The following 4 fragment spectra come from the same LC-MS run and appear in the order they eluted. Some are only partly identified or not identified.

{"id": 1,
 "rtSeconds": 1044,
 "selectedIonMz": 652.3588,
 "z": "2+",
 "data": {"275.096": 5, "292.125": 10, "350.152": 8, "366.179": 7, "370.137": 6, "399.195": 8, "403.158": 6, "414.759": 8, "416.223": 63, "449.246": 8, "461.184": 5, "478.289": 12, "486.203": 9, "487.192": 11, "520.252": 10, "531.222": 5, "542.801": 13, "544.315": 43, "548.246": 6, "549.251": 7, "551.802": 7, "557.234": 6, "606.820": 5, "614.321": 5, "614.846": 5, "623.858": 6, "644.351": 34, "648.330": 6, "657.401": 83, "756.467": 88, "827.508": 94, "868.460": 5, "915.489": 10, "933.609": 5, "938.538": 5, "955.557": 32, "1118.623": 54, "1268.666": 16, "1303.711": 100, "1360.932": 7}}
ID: GQYQAVLKPGSR
Estimated confidence: very high
Other contenders: none found
Annotation: 416.223 y4, 544.315 y5, 657.401 y6, 756.467 y7, 827.508 y8, 955.557 y9, 478.289 y9^2, 1118.623 y10, 623.858 y11^2, 548.246 b5, 399.195 y4-NH3, 938.538 y9-NH3, 614.846 y11-H2O^2, 531.222 b5-NH3, 520.252 a5, 1303.711 precursor, 292.125 int QY

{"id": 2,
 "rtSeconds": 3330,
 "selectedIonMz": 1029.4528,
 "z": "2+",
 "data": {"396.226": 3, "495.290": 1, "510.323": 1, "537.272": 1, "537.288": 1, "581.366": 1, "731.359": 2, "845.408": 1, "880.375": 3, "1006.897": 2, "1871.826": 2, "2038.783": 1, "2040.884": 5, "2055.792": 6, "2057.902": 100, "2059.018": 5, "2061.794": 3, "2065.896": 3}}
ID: WLEQYYC(cam)FHGHNFTR
Estimated confidence: low
Other contenders: none found
Annotation: 537.272 y4, 731.359 y6, 1871.826 y14, 2057.902 precursor

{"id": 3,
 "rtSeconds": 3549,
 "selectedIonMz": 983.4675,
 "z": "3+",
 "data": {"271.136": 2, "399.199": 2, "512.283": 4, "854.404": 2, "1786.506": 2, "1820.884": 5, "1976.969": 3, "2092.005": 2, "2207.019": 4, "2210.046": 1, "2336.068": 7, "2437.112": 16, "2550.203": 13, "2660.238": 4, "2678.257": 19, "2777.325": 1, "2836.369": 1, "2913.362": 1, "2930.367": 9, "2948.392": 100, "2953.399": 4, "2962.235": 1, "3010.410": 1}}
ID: NGVQLTEDDGVLSTGARPNNDDTYQIR
Estimated confidence: high
Other contenders: none found
Annotation: 854.404 y15^2, 1820.884 y16, 1976.969 y18, 2092.005 y19, 2207.019 y20, 2336.068 y21, 2437.112 y22, 2550.203 y23, 2678.257 y24, 2777.325 y25, 271.136 b3, 399.199 b4, 512.283 b5, 2660.238 y24-H2O, 2948.392 precursor

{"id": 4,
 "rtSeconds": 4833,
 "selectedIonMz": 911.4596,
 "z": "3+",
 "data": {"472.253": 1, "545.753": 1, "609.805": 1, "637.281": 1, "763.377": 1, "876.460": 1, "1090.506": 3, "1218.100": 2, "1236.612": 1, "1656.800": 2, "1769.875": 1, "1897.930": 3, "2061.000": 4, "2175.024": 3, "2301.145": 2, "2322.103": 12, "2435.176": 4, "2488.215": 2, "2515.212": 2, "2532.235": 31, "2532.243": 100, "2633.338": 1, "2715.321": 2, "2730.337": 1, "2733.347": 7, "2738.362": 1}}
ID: TVPIFNYQLYFQKPGVAETEMEK
Estimated confidence: very high
Other contenders: none found
Annotation: 637.281 y5, 1090.506 y10, 545.753 y10^2, 609.805 y11^2, 1656.800 y14, 1769.875 y15, 1897.930 y16, 2061.000 y17, 2175.024 y18, 2322.103 y19, 2435.176 y20, 1218.100 y20^2, 2532.243 y21, 2515.212 y21-NH3, 472.253 int PIFN, 763.377 int PIFNYQ

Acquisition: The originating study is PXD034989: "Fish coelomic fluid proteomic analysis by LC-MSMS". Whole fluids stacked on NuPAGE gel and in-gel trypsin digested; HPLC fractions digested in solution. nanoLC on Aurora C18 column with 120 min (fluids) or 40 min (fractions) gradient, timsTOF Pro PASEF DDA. Protein digestion was performed with trypsin. The mass spectrometer was timsTOF Pro.